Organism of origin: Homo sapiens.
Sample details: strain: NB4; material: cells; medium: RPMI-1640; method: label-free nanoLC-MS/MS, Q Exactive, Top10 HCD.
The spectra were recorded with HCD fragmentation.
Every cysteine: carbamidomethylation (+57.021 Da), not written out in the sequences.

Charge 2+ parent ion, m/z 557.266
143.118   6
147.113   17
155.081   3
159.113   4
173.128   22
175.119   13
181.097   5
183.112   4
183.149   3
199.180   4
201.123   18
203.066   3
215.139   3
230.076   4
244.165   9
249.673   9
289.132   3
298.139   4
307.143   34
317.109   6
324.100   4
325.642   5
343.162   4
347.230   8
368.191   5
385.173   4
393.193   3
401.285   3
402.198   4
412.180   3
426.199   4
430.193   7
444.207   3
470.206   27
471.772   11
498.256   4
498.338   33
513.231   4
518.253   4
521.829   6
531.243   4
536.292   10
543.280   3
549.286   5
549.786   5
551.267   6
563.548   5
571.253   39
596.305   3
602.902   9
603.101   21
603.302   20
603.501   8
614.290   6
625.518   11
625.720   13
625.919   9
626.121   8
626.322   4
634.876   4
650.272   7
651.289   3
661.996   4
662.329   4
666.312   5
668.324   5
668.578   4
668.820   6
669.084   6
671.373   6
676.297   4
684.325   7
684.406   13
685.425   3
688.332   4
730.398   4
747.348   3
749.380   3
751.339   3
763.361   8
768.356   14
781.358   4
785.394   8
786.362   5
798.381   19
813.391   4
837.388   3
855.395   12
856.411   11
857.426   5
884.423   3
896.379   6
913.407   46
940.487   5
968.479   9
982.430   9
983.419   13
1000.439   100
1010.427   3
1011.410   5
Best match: ISDNLTYCK, 99%
Monoisotopic mass: 1112.5172 Da; Matched intensity: 45%; Bond coverage: 8 of 8; Taxon: Homo sapiens
Assignments: {"y_1": 147.113, "y_2": 307.143, "y_3": 470.206, "y_4": 571.253, "y_6": 798.381, "y_7": 913.407, "y_8": 1000.439, "b_2": 201.123, "b_4": 430.193, "b_5": 543.280, "y_2-H2O": 289.132, "y_6-NH3": 781.358, "y_7-NH3": 896.379, "y_8-H2O": 982.430, "y_8-NH3": 983.419, "b_2-H2O": 183.112, "b_3-H2O": 298.139, "b_4-H2O": 412.180, "a_2": 173.128, "a_4": 402.198, "internal SD": 203.066, "internal LT": 215.139, "internal DN": 230.076, "internal SDN": 317.109, "internal YC": 324.100, "internal DNL": 343.162, "internal DNLT": 444.207}